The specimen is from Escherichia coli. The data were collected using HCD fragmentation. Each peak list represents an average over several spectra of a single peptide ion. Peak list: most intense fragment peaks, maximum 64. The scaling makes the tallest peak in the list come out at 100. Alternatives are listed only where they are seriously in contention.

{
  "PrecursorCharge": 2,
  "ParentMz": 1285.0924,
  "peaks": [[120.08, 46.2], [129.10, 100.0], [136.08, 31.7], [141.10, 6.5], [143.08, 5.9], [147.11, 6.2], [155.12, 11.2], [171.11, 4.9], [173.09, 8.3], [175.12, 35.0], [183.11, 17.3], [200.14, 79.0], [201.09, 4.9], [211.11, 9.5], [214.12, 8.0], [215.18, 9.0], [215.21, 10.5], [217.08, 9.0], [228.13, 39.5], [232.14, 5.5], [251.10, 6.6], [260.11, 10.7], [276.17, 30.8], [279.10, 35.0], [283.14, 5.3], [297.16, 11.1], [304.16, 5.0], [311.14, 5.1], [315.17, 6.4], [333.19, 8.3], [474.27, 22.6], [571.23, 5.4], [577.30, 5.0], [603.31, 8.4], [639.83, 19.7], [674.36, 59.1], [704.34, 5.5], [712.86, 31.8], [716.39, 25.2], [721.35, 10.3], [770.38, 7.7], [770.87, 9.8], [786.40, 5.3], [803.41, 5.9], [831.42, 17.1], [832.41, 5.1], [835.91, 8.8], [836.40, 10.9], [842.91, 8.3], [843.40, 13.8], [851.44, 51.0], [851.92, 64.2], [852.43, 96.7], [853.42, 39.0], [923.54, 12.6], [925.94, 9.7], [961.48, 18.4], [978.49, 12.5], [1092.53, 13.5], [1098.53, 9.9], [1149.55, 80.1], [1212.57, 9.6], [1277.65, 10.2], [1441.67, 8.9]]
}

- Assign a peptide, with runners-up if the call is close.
  1. NLSEM(ox)QFYVTQNHGTEPPFTGR: secure

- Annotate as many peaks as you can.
  immonium F 120.08
immonium Y 136.08
y1 175.12
a2 200.14
b2-NH3 211.11
internal-SE 217.08
b2 228.13
y2 232.14
internal-FY-CO 283.14
b3-H2O 297.16
internal-FY 311.14
b3 315.17
y3 333.19
y5 577.30
y6 674.36
y13++ 721.35
y14++ 770.87
y7 803.41
y15-H2O++ 843.40
y16++ 925.94
y9 961.48
y10 1098.53
y11 1212.57
y13 1441.67

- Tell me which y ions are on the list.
  y1, y2, y3, y5, y6, y7, y9, y10, y11, y13, y14 and y16.

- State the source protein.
  Peptide methionine sulfoxide reductase MsrB (msrB, P0A746), residues 13 to 34.

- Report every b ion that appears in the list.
  b2 and b3.